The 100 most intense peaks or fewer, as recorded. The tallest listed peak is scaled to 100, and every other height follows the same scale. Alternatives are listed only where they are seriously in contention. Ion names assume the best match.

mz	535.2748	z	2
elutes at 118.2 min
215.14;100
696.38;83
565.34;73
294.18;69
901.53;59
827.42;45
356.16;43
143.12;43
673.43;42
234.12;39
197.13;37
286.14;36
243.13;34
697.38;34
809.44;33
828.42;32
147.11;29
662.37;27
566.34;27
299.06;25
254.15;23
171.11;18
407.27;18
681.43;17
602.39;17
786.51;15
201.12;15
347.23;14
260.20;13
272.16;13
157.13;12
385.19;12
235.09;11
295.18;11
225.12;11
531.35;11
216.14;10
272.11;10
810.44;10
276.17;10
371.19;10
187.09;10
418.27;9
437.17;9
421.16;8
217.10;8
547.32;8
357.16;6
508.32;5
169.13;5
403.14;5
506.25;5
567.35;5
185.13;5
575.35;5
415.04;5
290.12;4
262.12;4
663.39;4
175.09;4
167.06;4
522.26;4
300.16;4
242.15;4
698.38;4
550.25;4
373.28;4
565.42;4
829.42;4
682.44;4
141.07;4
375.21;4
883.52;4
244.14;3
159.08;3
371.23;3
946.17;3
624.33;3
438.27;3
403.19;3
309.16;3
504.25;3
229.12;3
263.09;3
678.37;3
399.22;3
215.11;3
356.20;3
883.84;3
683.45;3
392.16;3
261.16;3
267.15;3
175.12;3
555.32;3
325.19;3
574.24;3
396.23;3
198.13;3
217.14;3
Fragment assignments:
- 147.11: y1 +K
- 294.18: y2 +F
- 407.27: y3 +I
- 508.32: y4 +T
- 565.34: y5 +G
- 696.38: y6 +M
- 827.42: y7 +M
- 243.13: b2 +EL
- 276.17: y2-H2O
- 547.32: y5-H2O
- 678.37: y6-H2O
- 225.12: b2-H2O
- 356.16: b3-H2O
- 215.14: a2
- 254.15: internal-GTI-H2O
- 272.11: internal-MGT-H2O
- 272.16: internal-GTI
- 290.12: internal-MGT
- 421.16: internal-MMGT
- 216.14: a2 isotope
- 244.14: b2 isotope
- 295.18: y2 isotope
- 357.16: b3-H2O isotope
- 566.34: y5 isotope
- 697.38: y6 isotope
- 698.38: y6 2nd isotope
- 828.42: y7 isotope
- 829.42: y7 2nd isotope
Peptide: ELMMGTIFK
Probability correct: 70%
Lower-ranked matches: ELMMGTLFK (25%)
The sequence fits with Ile and with Leu.

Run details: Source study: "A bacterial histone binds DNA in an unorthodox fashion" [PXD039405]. Conditions of this sample: organism: Bdellovibrio bacteriovorus; material: cells; extract: whole cell extract; method: Q Exactive, HCD, 120 min gradient. Digestion: trypsin. How were the ions fragmented? By HCD.